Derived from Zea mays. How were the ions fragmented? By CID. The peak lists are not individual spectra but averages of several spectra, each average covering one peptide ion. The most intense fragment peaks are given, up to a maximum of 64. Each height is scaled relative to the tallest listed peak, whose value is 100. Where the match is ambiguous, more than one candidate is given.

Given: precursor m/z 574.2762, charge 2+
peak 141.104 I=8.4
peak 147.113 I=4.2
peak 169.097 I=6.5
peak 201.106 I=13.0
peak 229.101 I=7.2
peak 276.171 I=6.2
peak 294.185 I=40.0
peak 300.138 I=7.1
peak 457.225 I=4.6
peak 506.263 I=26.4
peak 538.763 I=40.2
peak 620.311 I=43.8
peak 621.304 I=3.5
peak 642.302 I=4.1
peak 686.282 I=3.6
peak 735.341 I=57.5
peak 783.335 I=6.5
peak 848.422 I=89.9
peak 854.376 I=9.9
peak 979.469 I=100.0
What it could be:
1. APMIDNPDFK [99%]
Modified residues: none
Theoretical neutral mass: 1146.5379 Da
Intensity explained: 97%
Bonds covered: 8 of 9
What each peak is:
peak 141.104 I=8.4 <a2>
peak 147.113 I=4.2 <y1>
peak 169.097 I=6.5 <b2>
peak 201.106 I=13.0 <int. PM-CO>
peak 229.101 I=7.2 <int. PM>
peak 276.171 I=6.2 <y2-H2O>
peak 294.185 I=40.0 <y2>
peak 300.138 I=7.1 <b3>
peak 457.225 I=4.6 <?>
peak 506.263 I=26.4 <y4>
peak 538.763 I=40.2 <y9++>
peak 620.311 I=43.8 <y5>
peak 621.304 I=3.5 <y5 iso1>
peak 642.302 I=4.1 <b6>
peak 686.282 I=3.6 <?>
peak 735.341 I=57.5 <y6>
peak 783.335 I=6.5 <?>
peak 848.422 I=89.9 <y7>
peak 854.376 I=9.9 <b8>
peak 979.469 I=100.0 <y8>